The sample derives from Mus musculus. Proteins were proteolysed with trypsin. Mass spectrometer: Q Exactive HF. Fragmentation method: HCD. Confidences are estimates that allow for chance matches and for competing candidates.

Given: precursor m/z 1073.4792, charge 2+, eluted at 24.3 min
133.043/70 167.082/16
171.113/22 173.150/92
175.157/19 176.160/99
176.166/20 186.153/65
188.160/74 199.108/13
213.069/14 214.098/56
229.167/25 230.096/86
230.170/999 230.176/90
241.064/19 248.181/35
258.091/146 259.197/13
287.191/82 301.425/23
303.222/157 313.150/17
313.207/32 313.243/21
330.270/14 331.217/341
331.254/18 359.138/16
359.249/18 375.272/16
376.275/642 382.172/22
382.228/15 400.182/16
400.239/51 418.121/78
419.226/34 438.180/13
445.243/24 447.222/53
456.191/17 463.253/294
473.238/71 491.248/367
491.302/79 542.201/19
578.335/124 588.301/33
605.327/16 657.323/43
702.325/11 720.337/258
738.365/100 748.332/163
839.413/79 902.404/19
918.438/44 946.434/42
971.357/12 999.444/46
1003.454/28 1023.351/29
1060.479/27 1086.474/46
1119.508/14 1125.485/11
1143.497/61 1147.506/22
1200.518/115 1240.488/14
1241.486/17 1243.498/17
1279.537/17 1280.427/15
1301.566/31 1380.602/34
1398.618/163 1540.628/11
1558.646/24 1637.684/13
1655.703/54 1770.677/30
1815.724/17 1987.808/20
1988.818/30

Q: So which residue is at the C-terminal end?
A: The residue is lysine (K).

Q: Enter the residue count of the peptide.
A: It contains 15 residues.

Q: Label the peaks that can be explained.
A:
376.275 → y1 +K(+229.16)
491.302 → y2 +D
578.335 → y3 +S
738.365 → y4 +C(+57.02)
839.413 → y5 +T
999.444 → y6 +C(+57.02)
1086.474 → y7 +S
1143.497 → y8 +G
1200.518 → y9 +G
1301.566 → y10 +T
1398.618 → y11 +P
1558.646 → y12 +C(+57.02)
1655.703 → y13 +P
1815.724 → y14 +C(+57.02)
331.217 → b1 +(+229.16)-T
491.248 → b2 +C(+57.02)
588.301 → b3 +P
748.332 → b4 +C(+57.02)
946.434 → b6 +PT
1003.454 → b7 +G
1060.479 → b8 +G
1147.506 → b9 +S
1770.677 → b14
359.249 → y1-NH3
1125.485 → y8-H2O
1380.602 → y11-H2O
1540.628 → y12-H2O
1637.684 → y13-H2O
473.238 → b2-H2O
303.222 → a1
463.253 → a2
720.337 → a4
918.438 → a6
1119.508 → a9
171.113 → internal-PT-CO
199.108 → internal-PT
230.096 → internal-C(+57.02)P-CO
258.091 → internal-C(+57.02)P
313.150 → internal-PTGG
359.138 → internal-C(+57.02)PT
400.182 → internal-PTGGS
418.121 → internal-C(+57.02)PC(+57.02)
456.191 → internal-PC(+57.02)PT
133.043 → Imm-C(cam)
230.170 → tag ion

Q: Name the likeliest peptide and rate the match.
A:
#1 (+229.16)-TC(+57.02)PC(+57.02)PTGGSC(+57.02)TC(+57.02)SDK(+229.16) [99%]

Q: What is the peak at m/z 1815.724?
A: Peak m/z 1815.724 -> y14: the last 14 residues (CPCPTGGSCTCSDK), charge 1+.

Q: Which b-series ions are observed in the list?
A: b1, b2, b3, b4, b6, b7, b8, b9 and b14.